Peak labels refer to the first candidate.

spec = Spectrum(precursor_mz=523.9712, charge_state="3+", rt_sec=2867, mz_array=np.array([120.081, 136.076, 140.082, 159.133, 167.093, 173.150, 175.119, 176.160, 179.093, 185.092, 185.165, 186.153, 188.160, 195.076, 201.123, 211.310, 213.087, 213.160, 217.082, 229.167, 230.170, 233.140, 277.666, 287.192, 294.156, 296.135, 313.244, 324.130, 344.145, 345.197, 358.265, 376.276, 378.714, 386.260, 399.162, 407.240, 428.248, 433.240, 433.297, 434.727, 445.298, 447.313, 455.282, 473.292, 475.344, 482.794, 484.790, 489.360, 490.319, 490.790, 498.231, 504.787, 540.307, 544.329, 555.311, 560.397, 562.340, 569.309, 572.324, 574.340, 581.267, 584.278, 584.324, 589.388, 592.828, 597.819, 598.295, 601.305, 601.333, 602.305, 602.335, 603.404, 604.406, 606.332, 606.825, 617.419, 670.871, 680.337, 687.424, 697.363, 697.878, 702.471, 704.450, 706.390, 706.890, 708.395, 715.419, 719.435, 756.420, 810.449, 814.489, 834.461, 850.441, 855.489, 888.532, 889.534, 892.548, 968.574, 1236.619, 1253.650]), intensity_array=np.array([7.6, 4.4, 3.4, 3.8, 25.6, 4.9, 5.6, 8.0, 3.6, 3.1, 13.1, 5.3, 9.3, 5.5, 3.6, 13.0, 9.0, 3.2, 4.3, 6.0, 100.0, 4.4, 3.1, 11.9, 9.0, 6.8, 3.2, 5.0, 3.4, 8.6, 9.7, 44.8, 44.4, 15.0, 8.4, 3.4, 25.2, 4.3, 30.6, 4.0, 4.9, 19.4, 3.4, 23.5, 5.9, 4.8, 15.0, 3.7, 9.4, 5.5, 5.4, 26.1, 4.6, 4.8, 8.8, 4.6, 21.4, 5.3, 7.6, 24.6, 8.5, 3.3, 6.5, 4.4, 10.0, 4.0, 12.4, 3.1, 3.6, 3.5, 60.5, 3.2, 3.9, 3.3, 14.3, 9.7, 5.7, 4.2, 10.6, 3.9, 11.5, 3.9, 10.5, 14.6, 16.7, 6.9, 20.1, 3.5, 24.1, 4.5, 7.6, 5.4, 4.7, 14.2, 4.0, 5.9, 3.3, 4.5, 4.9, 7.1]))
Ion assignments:
m/z 230.170: whole tag
m/z 602.335: b4
m/z 376.276: y1
m/z 378.714: y4++
m/z 433.297: y2
m/z 504.787: b7++
m/z 428.248: y5++
m/z 574.340: a4
m/z 756.420: y4
m/z 473.292: b3
m/z 562.340: y3
m/z 715.419: b5
m/z 386.260: b2
m/z 484.790: y6++
m/z 855.489: y5
m/z 185.165: IV-CO internal
m/z 287.192: b1
m/z 687.424: a5
m/z 592.828: y8++
m/z 358.265: a2
m/z 294.156: VH[+57.0215] internal
m/z 814.489: b6
m/z 296.135: H[+57.0215]E-CO internal
m/z 584.324: b4-H2O
m/z 569.309: b8++
m/z 324.130: H[+57.0215]E internal
m/z 445.298: a3
m/z 544.329: y3-H2O
m/z 540.307: y7-H2O++
m/z 968.574: y6
m/z 217.082: SE internal
m/z 597.819: b9++
m/z 407.240: IVH[+57.0215] internal
m/z 455.282: b3-H2O
m/z 213.160: IV internal
Matches:
#1 [+229.1629]-GVSEIVH[+57.0215]EGK[+229.1629] | highly likely
Theoretical neutral mass: 1568.8928 Da
Precursor error: -0.7 ppm
Intensity explained: 59%
Bonds covered: 9 of 9
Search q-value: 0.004
Measured neutral mass: 1568.892 Da
Order taken from the database: none

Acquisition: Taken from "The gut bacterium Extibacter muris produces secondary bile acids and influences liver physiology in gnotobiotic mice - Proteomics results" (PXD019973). The sample material stems from Mus musculus. Experimental condition: material: liver. Proteins were cut into peptides with trypsin. Spectrometer: Q Exactive HF.